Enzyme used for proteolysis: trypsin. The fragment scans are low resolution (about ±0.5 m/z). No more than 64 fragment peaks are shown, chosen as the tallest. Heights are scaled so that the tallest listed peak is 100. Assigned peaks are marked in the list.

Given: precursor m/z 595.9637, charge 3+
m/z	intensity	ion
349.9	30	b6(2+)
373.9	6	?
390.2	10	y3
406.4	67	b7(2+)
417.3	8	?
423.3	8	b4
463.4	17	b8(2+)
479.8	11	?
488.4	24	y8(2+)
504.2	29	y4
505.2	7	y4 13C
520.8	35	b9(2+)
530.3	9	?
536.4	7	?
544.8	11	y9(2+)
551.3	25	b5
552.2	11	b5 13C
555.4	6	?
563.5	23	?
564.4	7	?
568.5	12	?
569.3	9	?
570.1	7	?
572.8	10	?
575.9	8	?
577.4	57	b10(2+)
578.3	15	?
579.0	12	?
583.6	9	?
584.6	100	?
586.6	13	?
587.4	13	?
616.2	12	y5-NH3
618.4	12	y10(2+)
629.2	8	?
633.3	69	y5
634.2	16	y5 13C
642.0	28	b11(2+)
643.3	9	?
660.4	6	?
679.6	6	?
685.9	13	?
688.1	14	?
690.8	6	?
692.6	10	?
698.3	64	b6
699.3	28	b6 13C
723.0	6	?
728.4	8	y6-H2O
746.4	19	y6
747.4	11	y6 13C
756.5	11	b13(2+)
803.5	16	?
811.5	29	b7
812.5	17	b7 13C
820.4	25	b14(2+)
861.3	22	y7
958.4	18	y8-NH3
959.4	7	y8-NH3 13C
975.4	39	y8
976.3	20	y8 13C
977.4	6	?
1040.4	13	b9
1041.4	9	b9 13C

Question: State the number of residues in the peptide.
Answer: The peptide is 15 residues long.

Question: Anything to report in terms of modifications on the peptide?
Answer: No.

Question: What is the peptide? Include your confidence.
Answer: HTAIQFLNDLENDQK, near certain, 99%

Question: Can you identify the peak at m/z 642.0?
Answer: The annotation at m/z 642.0 is b11(2+), which stands for the first 11 residues (HTAIQFLNDLE), charge 2+.

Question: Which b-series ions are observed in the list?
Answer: b4, b5, b6, b7, b8, b9, b10, b11, b13 and b14.

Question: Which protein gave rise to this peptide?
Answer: UDP-glucose:glycoprotein glucosyltransferase 1 (A0A8W8IXA6), residues 445 to 459; it is shared, with other genes numbering 1.